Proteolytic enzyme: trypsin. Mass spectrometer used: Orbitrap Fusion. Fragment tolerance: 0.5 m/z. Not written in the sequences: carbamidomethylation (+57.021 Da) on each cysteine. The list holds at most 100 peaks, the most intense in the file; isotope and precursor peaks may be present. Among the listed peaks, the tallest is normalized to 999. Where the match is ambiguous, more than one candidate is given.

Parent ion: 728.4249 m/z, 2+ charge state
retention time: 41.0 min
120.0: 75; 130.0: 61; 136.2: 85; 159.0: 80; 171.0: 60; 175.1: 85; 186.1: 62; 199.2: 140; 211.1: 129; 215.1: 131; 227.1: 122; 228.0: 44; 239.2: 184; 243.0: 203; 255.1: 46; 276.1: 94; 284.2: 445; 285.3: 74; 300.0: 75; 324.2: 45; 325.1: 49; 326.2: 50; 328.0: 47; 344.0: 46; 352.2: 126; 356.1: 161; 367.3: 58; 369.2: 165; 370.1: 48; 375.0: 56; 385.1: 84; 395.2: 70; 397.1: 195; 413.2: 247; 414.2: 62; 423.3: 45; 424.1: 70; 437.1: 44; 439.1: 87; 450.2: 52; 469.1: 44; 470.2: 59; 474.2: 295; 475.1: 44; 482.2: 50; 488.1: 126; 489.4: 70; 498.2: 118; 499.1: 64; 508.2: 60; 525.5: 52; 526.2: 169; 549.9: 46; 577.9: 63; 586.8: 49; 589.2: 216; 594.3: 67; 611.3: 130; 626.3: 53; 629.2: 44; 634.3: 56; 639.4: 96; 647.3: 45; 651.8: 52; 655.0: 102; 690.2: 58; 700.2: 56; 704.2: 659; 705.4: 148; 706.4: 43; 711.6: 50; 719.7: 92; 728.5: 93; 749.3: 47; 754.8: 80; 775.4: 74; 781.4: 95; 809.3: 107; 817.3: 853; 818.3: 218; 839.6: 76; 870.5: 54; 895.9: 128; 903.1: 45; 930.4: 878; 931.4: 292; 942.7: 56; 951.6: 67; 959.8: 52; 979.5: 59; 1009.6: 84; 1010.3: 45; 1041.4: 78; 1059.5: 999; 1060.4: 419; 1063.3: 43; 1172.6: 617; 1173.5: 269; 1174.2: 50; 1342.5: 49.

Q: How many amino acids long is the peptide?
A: A total of 13 residues.

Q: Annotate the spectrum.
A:
- 175.1: y1 +R
- 276.1: y2 +T
- 375.0: y3 +V
- 474.2: y4 +V
- 589.2: y5 +D
- 704.2: y6 +D
- 817.3: y7 +I
- 930.4: y8 +L
- 1059.5: y9 +E
- 1172.6: y10 +L
- 586.8: y10^2
- 171.0: b2 +IG
- 284.2: b3 +I
- 397.1: b4 +L
- 526.2: b5 +E
- 639.4: b6 +L
- 1041.4: y9-18
- 508.2: b5-18
- 369.2: a4
- 498.2: a5
- 611.3: a6
- 475.1: y4 iso1
- 705.4: y6 iso1
- 818.3: y7 iso1
- 931.4: y8 iso1
- 1060.4: y9 iso1
- 1173.5: y10 iso1

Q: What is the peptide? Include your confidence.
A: IGILELIDDVVTR, 0.99

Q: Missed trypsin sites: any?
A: No.

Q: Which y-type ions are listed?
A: y1, y2, y3, y4, y5, y6, y7, y8, y9 and y10.

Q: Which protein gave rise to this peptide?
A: Brickwall, isoform A (brwl, Q9VLA6, Drosophila melanogaster), residues 381 to 393.